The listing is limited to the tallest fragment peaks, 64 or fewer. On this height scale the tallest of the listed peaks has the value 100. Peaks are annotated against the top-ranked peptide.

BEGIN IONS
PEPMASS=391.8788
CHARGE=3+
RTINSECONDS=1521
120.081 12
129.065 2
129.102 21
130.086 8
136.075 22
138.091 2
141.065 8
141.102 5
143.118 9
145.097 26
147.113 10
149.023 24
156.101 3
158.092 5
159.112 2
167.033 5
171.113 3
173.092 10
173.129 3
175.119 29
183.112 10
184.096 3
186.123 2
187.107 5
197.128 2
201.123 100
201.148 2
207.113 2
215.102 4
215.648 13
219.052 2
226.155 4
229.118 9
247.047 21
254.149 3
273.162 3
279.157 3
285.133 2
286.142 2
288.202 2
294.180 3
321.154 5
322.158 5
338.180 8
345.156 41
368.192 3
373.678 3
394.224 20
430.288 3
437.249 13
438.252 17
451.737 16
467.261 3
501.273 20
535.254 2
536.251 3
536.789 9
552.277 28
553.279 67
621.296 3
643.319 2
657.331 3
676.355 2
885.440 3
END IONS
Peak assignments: 145.097 (a2), 158.092 (y1-NH3), 173.092 (b2), 175.119 (y1), 215.648 (y3++), 254.149 (b3-H2O), 273.162 (y4++), 286.142 (internal AVD), 394.224 (y6++), 430.288 (y3), 451.737 (y7++), 501.273 (y8++), 536.789 (y9++), 657.331 (y5-NH3), 885.440 (y7-NH3)
Putative peptide: TAVDIEDVRR
Reliability: very strong, 99%
Modified residues: none; Calculated mass: 1172.6149 Da; Backbone bonds with an ion: 7 of 9; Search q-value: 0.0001; Observed mass: 1172.615 Da

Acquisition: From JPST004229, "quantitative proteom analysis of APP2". The sample is from Arabidopsis thaliana. Digest: trypsin. The peptide ions were fragmented by HCD; the mass spectrometer was Orbitrap Exploris 480.